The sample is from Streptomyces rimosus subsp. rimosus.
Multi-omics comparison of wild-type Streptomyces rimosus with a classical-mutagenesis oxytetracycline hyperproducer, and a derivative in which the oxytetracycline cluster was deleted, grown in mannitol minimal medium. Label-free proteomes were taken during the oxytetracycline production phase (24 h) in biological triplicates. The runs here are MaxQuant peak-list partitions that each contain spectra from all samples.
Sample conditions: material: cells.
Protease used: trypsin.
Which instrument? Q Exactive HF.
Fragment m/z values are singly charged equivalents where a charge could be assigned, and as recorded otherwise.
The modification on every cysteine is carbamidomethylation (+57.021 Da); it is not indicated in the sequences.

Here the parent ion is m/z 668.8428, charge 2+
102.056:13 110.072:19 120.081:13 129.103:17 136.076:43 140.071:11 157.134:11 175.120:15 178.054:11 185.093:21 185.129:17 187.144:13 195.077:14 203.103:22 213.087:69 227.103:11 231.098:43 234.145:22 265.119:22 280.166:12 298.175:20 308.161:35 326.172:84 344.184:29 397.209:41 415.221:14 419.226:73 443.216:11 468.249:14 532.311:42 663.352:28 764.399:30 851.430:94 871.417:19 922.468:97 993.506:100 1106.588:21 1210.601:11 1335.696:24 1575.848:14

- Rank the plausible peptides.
  #1 ETIAASTMLGQSK - confident, 99%

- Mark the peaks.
  234.145: y2
419.226: y4
532.311: y5
663.352: y6
764.399: y7
851.430: y8
922.468: y9
993.506: y10
1106.588: y11
231.098: b2
344.184: b3
415.221: b4
129.103: y1-H2O
213.087: b2-H2O
326.172: b3-H2O
397.209: b4-H2O
468.249: b5-H2O
102.056: a1
203.103: a2
157.134: internal IA-CO
185.129: internal IA

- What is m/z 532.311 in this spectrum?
  For m/z 532.311, the assignment is y5: the last 5 residues (LGQSK), charge 1+.

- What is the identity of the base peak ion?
  m/z 993.506 is y10: the last 10 residues (AASTMLGQSK), charge 1+.